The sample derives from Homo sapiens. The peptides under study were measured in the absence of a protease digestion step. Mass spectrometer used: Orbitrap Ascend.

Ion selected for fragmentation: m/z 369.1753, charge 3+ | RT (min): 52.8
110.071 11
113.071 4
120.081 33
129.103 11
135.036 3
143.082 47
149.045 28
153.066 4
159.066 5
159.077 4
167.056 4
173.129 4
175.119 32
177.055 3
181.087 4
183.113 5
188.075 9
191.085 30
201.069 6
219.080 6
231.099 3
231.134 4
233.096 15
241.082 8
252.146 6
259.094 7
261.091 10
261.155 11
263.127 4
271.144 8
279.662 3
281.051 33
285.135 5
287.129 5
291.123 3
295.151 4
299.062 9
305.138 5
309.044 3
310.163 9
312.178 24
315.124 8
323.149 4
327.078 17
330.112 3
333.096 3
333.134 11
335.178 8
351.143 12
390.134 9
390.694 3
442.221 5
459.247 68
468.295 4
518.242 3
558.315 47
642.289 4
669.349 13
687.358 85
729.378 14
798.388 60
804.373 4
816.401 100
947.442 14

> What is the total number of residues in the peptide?
Number of residues: 9.

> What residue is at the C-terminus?
Arginine (R)

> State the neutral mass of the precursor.
The neutral mass is 1104.504 Da, from (m/z − 1.00728) × 3.

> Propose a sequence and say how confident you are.
1. ASMEEVFHR: 99%

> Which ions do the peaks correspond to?
y1: 175.12
y2: 312.18
y3: 459.25
y4: 558.32
y4++: 279.66
y5: 687.36
y6: 816.40
y7: 947.44
b2: 159.08
y2-NH3: 295.15
y3-NH3: 442.22
y5-H2O: 669.35
y5-H2O++: 335.18
y6-H2O: 798.39
int SM-CO: 191.09
int SM-H2O: 201.07
int SM: 219.08
int EE-CO: 231.10
int ME-CO: 233.10
int EE-H2O: 241.08
int EE: 259.09
int ME: 261.09
int FH: 285.14
int MEE: 390.13
H immonium: 110.07
F immonium: 120.08

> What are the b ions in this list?
b2.